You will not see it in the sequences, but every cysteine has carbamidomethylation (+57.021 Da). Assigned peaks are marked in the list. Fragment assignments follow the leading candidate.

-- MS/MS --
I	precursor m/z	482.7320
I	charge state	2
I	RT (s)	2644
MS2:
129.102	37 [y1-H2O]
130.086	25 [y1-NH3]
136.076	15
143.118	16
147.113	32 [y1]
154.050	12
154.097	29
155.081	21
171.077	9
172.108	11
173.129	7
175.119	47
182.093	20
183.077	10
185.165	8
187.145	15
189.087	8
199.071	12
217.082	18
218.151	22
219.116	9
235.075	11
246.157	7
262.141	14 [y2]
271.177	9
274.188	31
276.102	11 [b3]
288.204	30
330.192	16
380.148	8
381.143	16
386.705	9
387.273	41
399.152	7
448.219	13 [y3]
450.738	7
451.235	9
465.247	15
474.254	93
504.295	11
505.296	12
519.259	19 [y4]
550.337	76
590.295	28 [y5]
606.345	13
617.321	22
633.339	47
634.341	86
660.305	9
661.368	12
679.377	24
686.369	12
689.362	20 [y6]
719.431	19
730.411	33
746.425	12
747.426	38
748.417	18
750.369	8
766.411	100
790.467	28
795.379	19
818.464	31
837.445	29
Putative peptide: GAM(ox)VAAWDK, 0.90
Modified residues: oxidation on M3 | Formula: C42H65N11O13S | Calculated monoisotopic mass: 963.4484 Da | Precursor error: +1.1 ppm | Matched intensity: 14% | Protein match: Possible conserved transmembrane alanine and glycine rich protein (Rv2721c, I6XF52) | Protein positions: 336-344 | Observed mass: 963.449 Da | Order taken from the database: G1-M3
Probable second peptide in the scan: QASEYVIR/2 at m/z 483.26, with y1 (175.119); y2 (288.204); y3 (387.273); y4 (550.337); y5 (679.377); y6 (766.411); y7 (837.445)

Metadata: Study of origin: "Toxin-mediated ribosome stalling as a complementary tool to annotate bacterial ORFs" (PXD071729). Organism of origin: Mycobacterium tuberculosis H37Rv. Enzymatic digestion was performed using trypsin. The instrument in this experiment was Orbitrap Eclipse.